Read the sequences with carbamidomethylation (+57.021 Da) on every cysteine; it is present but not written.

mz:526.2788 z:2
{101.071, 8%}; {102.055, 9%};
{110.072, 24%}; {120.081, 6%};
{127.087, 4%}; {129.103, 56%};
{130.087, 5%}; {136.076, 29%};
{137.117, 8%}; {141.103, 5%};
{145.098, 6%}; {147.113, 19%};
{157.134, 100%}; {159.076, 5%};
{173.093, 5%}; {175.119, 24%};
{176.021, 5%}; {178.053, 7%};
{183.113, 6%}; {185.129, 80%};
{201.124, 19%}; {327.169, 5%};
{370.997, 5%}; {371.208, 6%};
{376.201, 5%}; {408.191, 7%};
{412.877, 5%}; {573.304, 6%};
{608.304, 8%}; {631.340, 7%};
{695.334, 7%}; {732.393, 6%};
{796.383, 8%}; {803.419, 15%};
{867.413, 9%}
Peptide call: ALATSSINM[Oxidation]K
Confidence: 0.99
Formula: C43H78N12O16S | Calculated monoisotopic mass: 1050.5379 Da | Error: +4.8 ppm | Explained intensity: 67% | Bond coverage: 6 of 9 | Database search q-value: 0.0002 | Neutral mass: 1050.543 Da | Stretches of unproven order: A1-L2, S6-I7, N8-M9
Marked peaks: 157.134 = a(2); 185.129 = b(2); 129.103 = y(1)-H2O; 201.124 = internal-SI; 147.113 = y(1); 803.419 = y(8)-CH4SO; 867.413 = y(8); 608.304 = y(5); 796.383 = y(7); 631.340 = y(6)-CH4SO; 408.191 = y(3); 695.334 = y(6); 183.113 = internal-SI-H2O; 145.098 = internal-AT-CO; 173.093 = internal-AT; 130.087 = y(1)-NH3

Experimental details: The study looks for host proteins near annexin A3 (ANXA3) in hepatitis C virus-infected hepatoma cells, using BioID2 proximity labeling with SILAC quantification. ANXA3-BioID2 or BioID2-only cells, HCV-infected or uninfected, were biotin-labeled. Protease for the digest: trypsin. Measured on Q Exactive (HCD).